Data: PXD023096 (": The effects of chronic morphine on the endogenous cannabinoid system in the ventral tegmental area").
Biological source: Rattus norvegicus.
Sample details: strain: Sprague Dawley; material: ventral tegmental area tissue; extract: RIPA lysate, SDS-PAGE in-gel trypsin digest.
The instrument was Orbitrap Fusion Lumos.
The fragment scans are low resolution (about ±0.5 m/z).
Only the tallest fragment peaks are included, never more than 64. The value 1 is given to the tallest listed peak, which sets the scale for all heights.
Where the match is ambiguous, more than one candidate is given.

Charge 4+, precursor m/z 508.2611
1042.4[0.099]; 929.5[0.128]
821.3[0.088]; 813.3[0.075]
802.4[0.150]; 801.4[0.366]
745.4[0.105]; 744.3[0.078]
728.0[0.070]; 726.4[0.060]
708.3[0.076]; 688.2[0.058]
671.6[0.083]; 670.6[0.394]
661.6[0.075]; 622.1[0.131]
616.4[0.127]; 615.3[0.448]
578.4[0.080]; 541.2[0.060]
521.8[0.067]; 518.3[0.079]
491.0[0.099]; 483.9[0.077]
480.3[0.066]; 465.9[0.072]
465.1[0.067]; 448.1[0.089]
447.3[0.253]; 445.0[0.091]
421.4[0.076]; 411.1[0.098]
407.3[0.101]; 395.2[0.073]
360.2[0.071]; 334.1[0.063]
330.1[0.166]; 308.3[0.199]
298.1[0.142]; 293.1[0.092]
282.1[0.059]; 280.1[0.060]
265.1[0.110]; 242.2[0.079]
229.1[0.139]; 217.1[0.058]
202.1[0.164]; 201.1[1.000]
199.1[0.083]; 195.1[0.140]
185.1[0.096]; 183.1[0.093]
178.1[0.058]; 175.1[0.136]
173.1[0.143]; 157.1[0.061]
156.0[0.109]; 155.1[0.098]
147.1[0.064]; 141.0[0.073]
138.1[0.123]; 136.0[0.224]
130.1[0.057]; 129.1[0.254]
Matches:
#1 DIEAM(+15.99)DPSILKGEPASGKR, near certain, 99%
Mods: oxidation on M5
Formula: C85H144N24O31S
Monoisotopic mass: 2029.0150 Da
Precursor error: +0.1 ppm
Matched intensity: 53%
Taxon: Rattus norvegicus
Observed mass: 2029.015 Da
Order not shown by the fragments: D1-I2, E3-M5, G17-K18
Fragment assignments: y1 (175.1), a2 (201.1), b2 (229.1), y6 2+ (308.3), a3 (330.1), y3 (360.2), b4-H2O (411.1), y4 (447.3), y5 (518.3), y10 2+ (521.8), y11 2+ (578.4), y6 (615.3), y6 iso1 (616.4), y12 2+ (622.1), y13 2+ (670.6), b13 2+ (708.3), y7-H2O (726.4), y14 2+ (728.0), y7 (744.3), y8 (801.4), y8 iso1 (802.4), y9 (929.5), y10 (1042.4)